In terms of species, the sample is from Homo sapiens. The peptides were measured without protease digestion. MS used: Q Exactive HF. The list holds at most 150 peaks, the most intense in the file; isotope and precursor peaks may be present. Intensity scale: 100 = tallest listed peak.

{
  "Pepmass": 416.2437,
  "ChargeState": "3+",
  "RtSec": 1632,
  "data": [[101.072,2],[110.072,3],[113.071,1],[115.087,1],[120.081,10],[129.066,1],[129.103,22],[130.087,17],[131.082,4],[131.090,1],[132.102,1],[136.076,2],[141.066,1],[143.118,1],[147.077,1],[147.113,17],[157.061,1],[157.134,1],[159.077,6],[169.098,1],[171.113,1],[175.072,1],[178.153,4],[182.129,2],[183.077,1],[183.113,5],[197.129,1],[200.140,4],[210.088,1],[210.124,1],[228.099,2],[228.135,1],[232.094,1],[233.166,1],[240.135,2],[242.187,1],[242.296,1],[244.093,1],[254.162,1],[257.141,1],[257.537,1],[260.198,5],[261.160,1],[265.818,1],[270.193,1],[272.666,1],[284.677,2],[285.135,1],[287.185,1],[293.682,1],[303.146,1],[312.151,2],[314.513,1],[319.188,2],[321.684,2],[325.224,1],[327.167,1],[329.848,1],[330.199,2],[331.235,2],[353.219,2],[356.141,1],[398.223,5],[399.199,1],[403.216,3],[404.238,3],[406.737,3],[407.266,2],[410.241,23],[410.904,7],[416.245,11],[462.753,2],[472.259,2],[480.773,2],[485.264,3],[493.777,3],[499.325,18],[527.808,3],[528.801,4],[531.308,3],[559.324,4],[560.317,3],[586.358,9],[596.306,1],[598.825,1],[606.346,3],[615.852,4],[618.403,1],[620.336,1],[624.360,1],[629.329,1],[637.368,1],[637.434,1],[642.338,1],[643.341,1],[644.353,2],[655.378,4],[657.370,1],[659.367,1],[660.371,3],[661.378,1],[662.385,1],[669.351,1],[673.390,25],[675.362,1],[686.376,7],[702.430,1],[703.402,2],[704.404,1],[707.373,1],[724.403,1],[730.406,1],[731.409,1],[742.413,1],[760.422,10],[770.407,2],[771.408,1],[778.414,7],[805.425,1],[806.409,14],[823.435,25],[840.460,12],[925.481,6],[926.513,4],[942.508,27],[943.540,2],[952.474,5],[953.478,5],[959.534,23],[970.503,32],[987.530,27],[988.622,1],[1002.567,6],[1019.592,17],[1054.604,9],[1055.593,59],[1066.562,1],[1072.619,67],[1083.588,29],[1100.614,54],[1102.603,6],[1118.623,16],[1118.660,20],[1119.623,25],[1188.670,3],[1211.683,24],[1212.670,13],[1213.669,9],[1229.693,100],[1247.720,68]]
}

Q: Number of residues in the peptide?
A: 9 residues long.

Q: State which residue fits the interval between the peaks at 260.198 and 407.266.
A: A difference of 147.068 is observed; it matches phenylalanine (F), residue mass 147.068.

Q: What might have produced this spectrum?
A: QVYRRHFLK
Conf.: confident, 99%

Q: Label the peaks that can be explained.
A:
- 147.113: y1
- 260.198: y2
- 407.266: y3
- 272.666: y4 2+
- 1019.592: y7
- 1118.660: y8
- 228.135: b2
- 703.402: b5
- 840.460: b6
- 987.530: b7
- 1100.614: b8
- 129.103: y1-H2O
- 130.087: y1-NH3
- 242.187: y2-H2O
- 1002.567: y7-NH3
- 210.124: b2-H2O
- 686.376: b5-NH3
- 823.435: b6-NH3
- 970.503: b7-NH3
- 485.264: b7-H2O 2+
- 1083.588: b8-NH3
- 101.072: a1
- 200.140: a2
- 959.534: a7
- 1072.619: a8
- 410.241: precursor-H2O 3+
- 416.245: precursor 3+
- 398.223: int. HFL
- 110.072: imm(H)
- 120.081: imm(F)
- 136.076: imm(Y)
- 131.090: y1-NH3 isotope
- 704.404: b5 isotope

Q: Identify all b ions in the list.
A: b2, b5, b6, b7 and b8.

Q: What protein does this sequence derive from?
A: Dynamin-like GTPase OPA1, mitochondrial (OPA1, O60313), residues 839 to 847.